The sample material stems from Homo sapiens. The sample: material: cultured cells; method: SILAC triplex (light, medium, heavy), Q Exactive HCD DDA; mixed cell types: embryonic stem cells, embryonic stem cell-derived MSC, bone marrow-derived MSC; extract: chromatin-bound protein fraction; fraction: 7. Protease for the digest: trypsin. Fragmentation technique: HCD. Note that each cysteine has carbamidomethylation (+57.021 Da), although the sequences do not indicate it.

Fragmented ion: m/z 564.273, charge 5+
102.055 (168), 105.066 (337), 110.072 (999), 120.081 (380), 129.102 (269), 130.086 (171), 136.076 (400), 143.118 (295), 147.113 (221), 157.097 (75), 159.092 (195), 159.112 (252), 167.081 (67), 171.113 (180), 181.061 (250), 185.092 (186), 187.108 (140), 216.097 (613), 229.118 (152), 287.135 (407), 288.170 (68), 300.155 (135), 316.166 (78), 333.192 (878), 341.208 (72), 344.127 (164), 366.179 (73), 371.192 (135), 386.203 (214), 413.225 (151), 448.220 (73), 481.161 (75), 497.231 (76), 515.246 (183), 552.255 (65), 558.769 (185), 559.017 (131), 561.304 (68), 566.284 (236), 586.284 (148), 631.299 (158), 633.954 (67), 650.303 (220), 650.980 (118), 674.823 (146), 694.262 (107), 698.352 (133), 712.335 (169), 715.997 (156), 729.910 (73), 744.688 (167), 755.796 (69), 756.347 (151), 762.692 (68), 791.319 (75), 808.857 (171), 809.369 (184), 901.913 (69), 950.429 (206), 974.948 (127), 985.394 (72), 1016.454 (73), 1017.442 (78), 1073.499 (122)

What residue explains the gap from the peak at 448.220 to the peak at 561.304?
The residue mass of leucine or isoleucine (L/I) is 113.084, which matches the gap of 113.084.

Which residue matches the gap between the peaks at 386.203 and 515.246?
A residue mass of 129.043, that of glutamate (E), matches the observed gap of 129.043.

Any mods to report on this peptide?
None.

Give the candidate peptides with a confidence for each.
SQAVEAPSVSVNHYSPNSHQHIDWK
Match confidence: 99%

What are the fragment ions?
110.072 H immonium, 333.192 y2, 216.097 b2, 287.135 b3, 136.076 Y immonium, 143.118 AV-CO internal, 129.102 y1-H2O, 159.112 SV-CO internal, 147.113 y1, 650.303 y16^3, 386.203 b4, 159.092 W immonium, 185.092 PS internal, 515.246 b5, 171.113 AV internal, 130.086 y1-NH3, 712.335 y18^3, 102.055 E immonium, 744.688 y19^3, 631.299 y10^2, 229.118 VE internal, 756.347 y12^2, 586.284 b6, 674.823 y11^2, 187.108 SV internal, 300.155 AVE internal, 371.192 AVEA internal, 698.352 y5, 974.948 y16^2, 316.166 y2-NH3, 497.231 b5-H2O, 157.097 PS-CO internal, 448.220 y3, 366.179 HID internal, 561.304 y4, 167.081 PS-H2O internal, 552.255 HIDW internal

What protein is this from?
Rho GTPase-activating protein 21 (ARHGAP21, Q5T5U3), residues 363 to 387.

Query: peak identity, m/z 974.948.
The identity of the m/z 974.948 peak is y16^2: the last 16 residues (SVNHYSPNSHQHIDWK), charge 2+.